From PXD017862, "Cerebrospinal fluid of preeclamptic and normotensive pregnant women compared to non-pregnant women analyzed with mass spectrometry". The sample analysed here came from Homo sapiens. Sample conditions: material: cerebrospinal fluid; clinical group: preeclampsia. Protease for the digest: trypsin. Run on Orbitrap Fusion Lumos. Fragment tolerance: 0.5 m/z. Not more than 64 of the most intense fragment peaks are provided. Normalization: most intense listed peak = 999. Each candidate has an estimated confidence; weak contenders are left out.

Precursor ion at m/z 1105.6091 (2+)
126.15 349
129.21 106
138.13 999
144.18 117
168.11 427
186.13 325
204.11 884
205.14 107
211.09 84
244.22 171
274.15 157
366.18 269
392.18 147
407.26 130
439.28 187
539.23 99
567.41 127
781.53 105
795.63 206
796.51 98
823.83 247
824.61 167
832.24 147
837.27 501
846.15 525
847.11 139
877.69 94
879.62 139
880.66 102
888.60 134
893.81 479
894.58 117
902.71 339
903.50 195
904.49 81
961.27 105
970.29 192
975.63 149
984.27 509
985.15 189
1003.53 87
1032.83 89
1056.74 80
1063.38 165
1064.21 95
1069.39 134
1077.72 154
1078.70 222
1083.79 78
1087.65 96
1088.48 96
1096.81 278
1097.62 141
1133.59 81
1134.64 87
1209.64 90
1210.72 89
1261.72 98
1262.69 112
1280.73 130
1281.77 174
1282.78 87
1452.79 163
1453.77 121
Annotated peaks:
129.21 → y1-H2O
144.18 → a3
244.22 → y2
407.26 → y3
795.63 → b16²⁺
846.15 → b17²⁺
902.71 → b18²⁺
984.27 → b19²⁺
1032.83 → b20²⁺
1078.70 → b11-H2O
1209.64 → b12
1452.79 → b15
1453.77 → b15 13C
What it could be:
- GGGALLGDRWILTAAHTLYPK: 65%
- GGGALLGDRWILTAAHTIYPK: 20%
Leucine and isoleucine cannot be told apart here.